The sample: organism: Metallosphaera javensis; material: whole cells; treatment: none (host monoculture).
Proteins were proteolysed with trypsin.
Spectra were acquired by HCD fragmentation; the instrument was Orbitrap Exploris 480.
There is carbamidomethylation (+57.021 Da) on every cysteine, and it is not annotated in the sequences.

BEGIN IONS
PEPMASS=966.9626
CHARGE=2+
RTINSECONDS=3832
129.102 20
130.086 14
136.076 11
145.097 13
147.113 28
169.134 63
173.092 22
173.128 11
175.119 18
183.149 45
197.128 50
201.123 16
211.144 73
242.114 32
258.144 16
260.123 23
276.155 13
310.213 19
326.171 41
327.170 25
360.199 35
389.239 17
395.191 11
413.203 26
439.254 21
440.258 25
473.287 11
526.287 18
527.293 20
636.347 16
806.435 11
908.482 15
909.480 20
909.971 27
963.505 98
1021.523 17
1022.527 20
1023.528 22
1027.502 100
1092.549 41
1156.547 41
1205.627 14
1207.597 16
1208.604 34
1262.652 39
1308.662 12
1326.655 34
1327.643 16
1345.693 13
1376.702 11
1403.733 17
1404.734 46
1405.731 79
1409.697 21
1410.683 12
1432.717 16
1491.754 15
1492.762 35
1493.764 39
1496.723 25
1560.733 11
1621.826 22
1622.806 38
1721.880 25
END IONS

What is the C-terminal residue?
R, that is, arginine.

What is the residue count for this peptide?
A total of 18 residues.

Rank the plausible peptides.
TASISM[+15.9949]GLEPFM[+15.9949]YIGGAR, 99%

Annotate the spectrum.
imm Y = 136.076, a2 = 145.097, b2 = 173.092, y1 = 175.119, b3-H2O = 242.114, b3 = 260.123, y4 = 360.199, y5 = 473.287, y6 = 636.347, y9-CH4SO = 963.505, y9 = 1027.502, y10-CH4SO = 1092.549, y10 = 1156.547, y11-CH4SO = 1205.627, y12-CH4SO = 1262.652, y12 = 1326.655, y13-CH4SO = 1409.697, y14-CH4SO = 1496.723, y14 = 1560.733

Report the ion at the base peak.
mz=1027.502; ion=y9; description=the last 9 residues (PFMYIGGAR), charge 1+

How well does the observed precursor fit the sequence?
theoretical_mz=966.9633; error=-0.8 ppm.

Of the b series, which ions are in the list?
b2 and b3.